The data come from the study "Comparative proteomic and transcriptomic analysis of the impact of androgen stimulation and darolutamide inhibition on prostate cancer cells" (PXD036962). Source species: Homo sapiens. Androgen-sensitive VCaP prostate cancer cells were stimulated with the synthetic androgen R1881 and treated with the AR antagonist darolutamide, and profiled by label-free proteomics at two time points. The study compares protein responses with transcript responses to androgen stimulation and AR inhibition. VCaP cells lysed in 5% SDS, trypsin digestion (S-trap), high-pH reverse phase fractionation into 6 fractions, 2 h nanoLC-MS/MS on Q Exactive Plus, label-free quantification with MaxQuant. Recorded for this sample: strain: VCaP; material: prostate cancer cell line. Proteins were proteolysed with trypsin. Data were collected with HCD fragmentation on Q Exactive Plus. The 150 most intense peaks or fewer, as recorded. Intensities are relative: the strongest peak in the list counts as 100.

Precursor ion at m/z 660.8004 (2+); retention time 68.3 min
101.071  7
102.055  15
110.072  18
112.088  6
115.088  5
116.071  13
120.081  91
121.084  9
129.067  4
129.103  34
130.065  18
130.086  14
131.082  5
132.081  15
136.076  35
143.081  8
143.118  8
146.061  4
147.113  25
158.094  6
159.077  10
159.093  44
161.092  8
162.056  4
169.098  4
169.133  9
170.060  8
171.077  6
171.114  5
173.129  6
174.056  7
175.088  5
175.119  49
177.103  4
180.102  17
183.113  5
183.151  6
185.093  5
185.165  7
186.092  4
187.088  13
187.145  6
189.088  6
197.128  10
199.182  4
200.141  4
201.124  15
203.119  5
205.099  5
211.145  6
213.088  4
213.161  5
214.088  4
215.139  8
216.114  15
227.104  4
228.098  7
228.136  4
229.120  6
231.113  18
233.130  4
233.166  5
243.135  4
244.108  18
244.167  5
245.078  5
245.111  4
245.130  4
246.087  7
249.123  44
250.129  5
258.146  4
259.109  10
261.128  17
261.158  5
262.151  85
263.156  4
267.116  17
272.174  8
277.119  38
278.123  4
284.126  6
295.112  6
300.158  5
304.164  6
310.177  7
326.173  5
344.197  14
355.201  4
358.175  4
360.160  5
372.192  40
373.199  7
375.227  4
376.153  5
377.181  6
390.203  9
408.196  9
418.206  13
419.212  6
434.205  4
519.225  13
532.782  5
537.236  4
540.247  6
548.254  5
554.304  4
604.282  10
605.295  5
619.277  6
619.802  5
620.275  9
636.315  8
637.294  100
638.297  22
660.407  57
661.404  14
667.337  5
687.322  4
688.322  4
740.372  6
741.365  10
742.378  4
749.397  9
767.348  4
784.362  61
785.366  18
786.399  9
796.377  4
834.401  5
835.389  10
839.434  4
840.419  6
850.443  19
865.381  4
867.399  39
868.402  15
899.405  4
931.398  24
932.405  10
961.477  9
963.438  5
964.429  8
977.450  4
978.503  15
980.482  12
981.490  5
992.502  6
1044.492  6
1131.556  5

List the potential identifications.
{"EFIM[Oxidation]FPYDSR": "99%"}

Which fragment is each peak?
a(1)+ at 102.055 | immonium R-NH3 at 112.088 | immonium F at 120.081 | immonium F iso1 at 121.084 | immonium Y at 136.076 | y(1)-NH3+ at 158.094 | y(1)+ at 175.119 | internal IM[Oxidation]-CO at 233.130 | internal FI-CO at 233.166 | internal FP at 245.130 | a(2)+ at 249.123 | a(2)+ iso1 at 250.129 | b(2)-H2O+ at 259.109 | internal IM[Oxidation] at 261.128 | internal FI at 261.158 | y(2)+ at 262.151 | y(2)+ iso1 at 263.156 | internal M[Oxidation]F-CO at 267.116 | b(2)+ at 277.119 | b(2)+ iso1 at 278.123 | internal M[Oxidation]F at 295.112 | b(3)-H2O+ at 372.192 | b(3)-H2O+ iso1 at 373.199 | internal PYD at 376.153 | y(3)+ at 377.181 | b(3)+ at 390.203 | internal FIM[Oxidation] at 408.196 | b(4)-H2O+ at 519.225 | b(4)+ at 537.236 | y(4)+ at 540.247 | y(5)-NH3+ at 620.275 | y(5)+ at 637.294 | y(5)+ iso1 at 638.297 | y(6)+ at 784.362 | y(6)+ iso1 at 785.366 | y(7)-CH4SO+ at 867.399 | y(7)-CH4SO+ iso1 at 868.402 | y(7)+ at 931.398 | y(7)+ iso1 at 932.405 | y(8)-CH4SO+ at 980.482 | y(8)-CH4SO+ iso1 at 981.490 | y(8)+ at 1044.492

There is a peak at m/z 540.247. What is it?
The identity of the m/z 540.247 peak is y(4)+: the last 4 residues (YDSR), charge 1+.

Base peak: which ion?
That peak, m/z 637.294, is y(5)+: the last 5 residues (PYDSR), charge 1+.